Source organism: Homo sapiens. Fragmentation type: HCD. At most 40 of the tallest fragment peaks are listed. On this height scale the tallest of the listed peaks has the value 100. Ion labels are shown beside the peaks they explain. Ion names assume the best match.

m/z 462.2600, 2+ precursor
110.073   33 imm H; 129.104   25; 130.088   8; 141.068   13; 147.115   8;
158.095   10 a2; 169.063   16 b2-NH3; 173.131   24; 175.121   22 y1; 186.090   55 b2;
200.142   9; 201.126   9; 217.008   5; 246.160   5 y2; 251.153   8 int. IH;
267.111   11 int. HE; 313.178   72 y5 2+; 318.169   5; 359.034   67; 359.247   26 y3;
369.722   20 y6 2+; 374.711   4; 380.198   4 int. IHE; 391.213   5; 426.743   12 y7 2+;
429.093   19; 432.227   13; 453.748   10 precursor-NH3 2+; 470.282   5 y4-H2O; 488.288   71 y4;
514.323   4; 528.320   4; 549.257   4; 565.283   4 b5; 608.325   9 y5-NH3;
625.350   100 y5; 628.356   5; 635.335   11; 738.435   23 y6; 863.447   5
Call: ANIHELAR 99%
PTMs: none
Chemical formula: C39H66N14O12
Calculated mass: 922.4985 Da
Backbone bonds with an ion: 7 of 7
Source protein: Vacuolar protein sorting-associated protein 4A (VPS4A, Q9UN37)
Protein's organism: Homo sapiens
Order not fixed by the main ion series: none